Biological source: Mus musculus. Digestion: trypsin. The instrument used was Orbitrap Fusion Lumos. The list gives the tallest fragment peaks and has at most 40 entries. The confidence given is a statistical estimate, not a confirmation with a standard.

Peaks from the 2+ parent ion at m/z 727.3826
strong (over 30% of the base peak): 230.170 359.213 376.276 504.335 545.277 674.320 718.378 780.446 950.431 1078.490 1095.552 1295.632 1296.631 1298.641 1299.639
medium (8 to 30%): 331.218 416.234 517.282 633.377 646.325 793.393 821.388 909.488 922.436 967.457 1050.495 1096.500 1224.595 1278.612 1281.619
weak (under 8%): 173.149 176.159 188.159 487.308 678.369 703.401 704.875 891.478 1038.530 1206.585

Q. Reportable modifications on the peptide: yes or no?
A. Yes, the following: a TMT 6/10/11-plex tag on the N-terminus, deamidation on Q1 and a TMT 6/10/11-plex tag on K8.

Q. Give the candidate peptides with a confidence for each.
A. {"(tmt)-Q(deam)GEEFEQK(tmt)": 0.99}

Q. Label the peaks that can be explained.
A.
m/z 230.170: whole tag
m/z 331.218: a1
m/z 359.213: b1
m/z 376.276: y1
m/z 416.234: b2
m/z 487.308: y2-NH3
m/z 504.335: y2
m/z 517.282: a3
m/z 545.277: b3
m/z 633.377: y3
m/z 646.325: a4
m/z 674.320: b4
m/z 718.378: parent-H2O²⁺
m/z 780.446: y4
m/z 793.393: a5
m/z 821.388: b5
m/z 891.478: y5-H2O
m/z 909.488: y5
m/z 922.436: a6
m/z 950.431: b6
m/z 1038.530: y6
m/z 1050.495: a7
m/z 1078.490: b7
m/z 1095.552: y7

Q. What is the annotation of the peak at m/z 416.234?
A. At m/z 416.234: b2, corresponding to the first 2 residues (QG), charge 1+.

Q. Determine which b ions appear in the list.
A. b1, b2, b3, b4, b5, b6 and b7.

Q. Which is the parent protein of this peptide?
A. Adenylate kinase isoenzyme 1 (Ak1, Q9R0Y5), residues 101 to 108.

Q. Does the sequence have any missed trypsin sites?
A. No missed sites.